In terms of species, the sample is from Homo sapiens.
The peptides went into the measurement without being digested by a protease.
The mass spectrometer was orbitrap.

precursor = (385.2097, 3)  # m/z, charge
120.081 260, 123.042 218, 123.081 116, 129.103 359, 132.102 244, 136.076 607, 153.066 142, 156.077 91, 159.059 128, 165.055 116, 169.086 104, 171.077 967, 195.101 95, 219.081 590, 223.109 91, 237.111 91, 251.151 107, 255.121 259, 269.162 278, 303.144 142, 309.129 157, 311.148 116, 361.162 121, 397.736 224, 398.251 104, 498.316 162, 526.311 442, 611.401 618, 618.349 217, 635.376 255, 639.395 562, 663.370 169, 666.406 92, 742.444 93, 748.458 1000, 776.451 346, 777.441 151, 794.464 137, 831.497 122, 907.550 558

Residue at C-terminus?
Residue: leucine or isoleucine (L/I).

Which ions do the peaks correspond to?
m/z 132.10: y1
m/z 269.16: y2
m/z 666.41: y5
m/z 794.46: y6
m/z 397.74: y6++
m/z 907.55: y7
m/z 251.15: y2-H2O
m/z 777.44: y6-NH3
m/z 219.08: a2
m/z 398.25: int LQR
m/z 526.31: int LQRQ

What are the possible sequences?
DMLQRQLHL
Confidence: very strong

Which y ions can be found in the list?
y1, y2, y5, y6 and y7.

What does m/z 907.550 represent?
You are looking at y7 at m/z 907.550, which corresponds to the last 7 residues (LQRQLHL), charge 1+.

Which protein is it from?
Rho guanine nucleotide exchange factor 18 (ARHGEF18, Q6ZSZ5), residues 679 to 687.

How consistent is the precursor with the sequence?
The m/z calculates to 385.2097, so the error is -0.1 ppm.